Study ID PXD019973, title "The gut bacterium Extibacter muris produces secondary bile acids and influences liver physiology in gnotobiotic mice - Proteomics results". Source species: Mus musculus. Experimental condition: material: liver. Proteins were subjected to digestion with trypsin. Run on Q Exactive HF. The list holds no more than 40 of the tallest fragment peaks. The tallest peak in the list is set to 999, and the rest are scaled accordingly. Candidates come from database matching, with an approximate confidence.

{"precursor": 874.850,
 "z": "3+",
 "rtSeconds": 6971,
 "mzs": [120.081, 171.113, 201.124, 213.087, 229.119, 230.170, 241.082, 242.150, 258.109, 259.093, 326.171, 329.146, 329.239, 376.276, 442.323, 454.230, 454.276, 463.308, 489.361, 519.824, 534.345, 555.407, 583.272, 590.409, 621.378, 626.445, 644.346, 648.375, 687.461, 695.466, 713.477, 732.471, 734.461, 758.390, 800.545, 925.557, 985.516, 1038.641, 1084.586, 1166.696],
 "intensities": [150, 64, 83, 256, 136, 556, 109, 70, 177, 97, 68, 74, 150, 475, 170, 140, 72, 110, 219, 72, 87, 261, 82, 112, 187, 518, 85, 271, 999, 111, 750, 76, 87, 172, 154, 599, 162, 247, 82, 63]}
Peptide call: [+229.1629]-VLLASPDLQEAVEEVLPTLK[+229.1629]
Reliability: 0.99
Molecular formula: C114[13C]8H206N24[15N]2O36
Calculated mass: 2621.5297 Da
Share of listed intensity explained: 81%
Bond coverage: 13 of 19
From protein: Long-chain fatty acid transport protein 2 (Slc27a2, O35488)
Residues: 154-173
Protein's organism: Mus musculus
Order not shown by the fragments: P6-D7, E10-V15
What each peak is: int. AV 171.113, int. DL-28 201.124, int. PD 213.087, int. DL 229.119, whole tag 230.170, int. EE-18 241.082, int. LQ 242.150, int. QE 258.109, int. EE 259.093, int. PDL 326.171, int. QEA 329.146, b(1) 329.239, y(1) 376.276, b(2) 442.323, int. PDLQ 454.230, y(2) 489.361, b(3) 555.407, int. PDLQE 583.272, y(3) 590.409, b(4) 626.445, y(4) 687.461, b(5)-18 695.466, b(5) 713.477, y(5) 800.545, b(7) 925.557, b(8) 1038.641, b(9) 1166.696
Likely co-fragmented peptide: [+229.1629]-LGEDNINVVEGNEQFISASK[+229.1629], charge 3, m/z 874.46; its peaks: y(2) 463.308, y(3) 534.345, y(4) 621.378, b(4) 644.346, y(5) 734.461, b(5) 758.390, b(7) 985.516, b(8) 1084.586